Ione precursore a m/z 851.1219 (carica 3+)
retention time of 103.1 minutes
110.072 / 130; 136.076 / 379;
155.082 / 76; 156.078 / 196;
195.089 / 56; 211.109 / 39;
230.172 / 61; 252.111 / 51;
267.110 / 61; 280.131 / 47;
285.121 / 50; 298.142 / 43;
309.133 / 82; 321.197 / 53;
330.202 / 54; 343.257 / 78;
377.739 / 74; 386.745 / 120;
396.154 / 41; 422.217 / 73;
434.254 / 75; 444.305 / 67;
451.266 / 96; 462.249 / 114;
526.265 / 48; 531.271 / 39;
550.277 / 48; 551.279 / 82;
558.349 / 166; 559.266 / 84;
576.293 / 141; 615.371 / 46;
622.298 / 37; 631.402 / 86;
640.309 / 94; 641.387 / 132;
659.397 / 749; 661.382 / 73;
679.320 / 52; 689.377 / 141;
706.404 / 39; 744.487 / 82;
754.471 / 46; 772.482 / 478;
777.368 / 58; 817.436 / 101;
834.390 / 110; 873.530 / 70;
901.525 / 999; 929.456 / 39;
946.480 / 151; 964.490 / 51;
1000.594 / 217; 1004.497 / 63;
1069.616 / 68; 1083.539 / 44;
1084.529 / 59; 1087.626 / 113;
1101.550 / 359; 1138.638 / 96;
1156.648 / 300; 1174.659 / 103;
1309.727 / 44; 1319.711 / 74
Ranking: {"(+229.16)-LTNTIEVSSYIPGIGHNLQEH": 0.99}
Calculated monoisotopic mass: 2550.3281 Da; Matched intensity: 80%; Bond coverage: 17 of 20; Organism: Desulfitobacterium hafniense; Observed mass: 2550.344 Da; Peptide ends: one end was not made by the enzyme
Peak assignments: 156.078 y1 | 285.121 y2 | 526.265 y4 | 640.309 y5 | 777.368 y6 | 834.390 y7 | 1004.497 y9 | 1101.550 y10 | 551.279 y10^2+ | 343.257 b1 | 444.305 b2 | 558.349 b3 | 659.397 b4 | 772.482 b5 | 901.525 b6 | 1000.594 b7 | 1087.626 b8 | 1174.659 b9 | 267.110 y2-H2O | 396.154 y3-NH3 | 622.298 y5-H2O | 929.456 y8-H2O | 1083.539 y10-H2O | 1084.529 y10-NH3 | 641.387 b4-H2O | 754.471 b5-H2O | 1069.616 b8-H2O | 1156.648 b9-H2O | 1319.711 b10-H2O | 631.402 a4 | 744.487 a5 | 873.530 a6 | 155.082 internal-PG | 195.089 internal-GH | 252.111 internal-HN | 309.133 internal-GHN | 422.217 internal-IGHN | 462.249 internal-PGIGH | 576.293 internal-PGIGHN | 110.072 immonium H | 136.076 immonium Y | 230.172 intact tag

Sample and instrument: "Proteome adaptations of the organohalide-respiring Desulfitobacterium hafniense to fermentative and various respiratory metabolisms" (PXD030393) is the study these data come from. Source organism: Desulfitobacterium hafniense DCB-2. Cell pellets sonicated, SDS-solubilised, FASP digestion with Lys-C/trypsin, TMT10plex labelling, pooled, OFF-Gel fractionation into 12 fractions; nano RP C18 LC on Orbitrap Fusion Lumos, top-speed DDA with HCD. Recorded for this sample: strain: DCB-2; material: cells; extract: OFF-Gel peptide fraction; fraction: 05. Protease: trypsin. Instrument: Orbitrap Fusion Lumos (fragmentation by HCD).